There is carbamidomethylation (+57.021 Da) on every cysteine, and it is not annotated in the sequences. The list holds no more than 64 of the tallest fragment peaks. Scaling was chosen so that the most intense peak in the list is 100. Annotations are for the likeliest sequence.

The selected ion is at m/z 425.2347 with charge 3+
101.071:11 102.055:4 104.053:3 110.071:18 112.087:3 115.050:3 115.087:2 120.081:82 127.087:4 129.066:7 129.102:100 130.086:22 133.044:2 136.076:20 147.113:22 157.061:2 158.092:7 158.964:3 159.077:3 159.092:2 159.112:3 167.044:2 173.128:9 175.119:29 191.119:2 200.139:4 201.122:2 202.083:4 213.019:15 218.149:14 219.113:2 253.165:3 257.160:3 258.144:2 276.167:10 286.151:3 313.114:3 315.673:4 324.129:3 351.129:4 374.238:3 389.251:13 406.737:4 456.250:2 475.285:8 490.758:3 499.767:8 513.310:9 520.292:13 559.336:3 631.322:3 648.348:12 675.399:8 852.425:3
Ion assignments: {"y1 +K": 147.113, "y2 +A": 218.149, "y3^2+ +V": 159.112, "y4 +G": 374.238, "y5 +T": 475.285, "y7 +SL": 675.399, "y8^2+ +H": 406.737, "y10^2+ +GE": 499.767, "b2 +FK": 276.167, "y1-H2O": 129.102, "y1-NH3": 130.086, "y2-H2O": 200.139, "y2-NH3": 201.122, "y10-H2O^2+": 490.758, "b3-H2O^2+": 158.092, "internal-TG": 159.077, "internal-TGV": 258.144, "internal-GEH": 324.129, "imm(E)": 102.055, "imm(H)": 110.071, "imm(F)": 120.081}
Rank 1: FKGEHSLTGVAK [0.99]
Modified residues: none
Formula: C57H92N16O17
Calculated monoisotopic mass: 1272.6826 Da
Share of listed intensity explained: 62%
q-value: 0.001

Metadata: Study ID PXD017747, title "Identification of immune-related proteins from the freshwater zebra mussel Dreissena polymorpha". Sample species: Dreissena polymorpha. The protein sample was treated with trypsin for digestion. Measured on Q Exactive HF.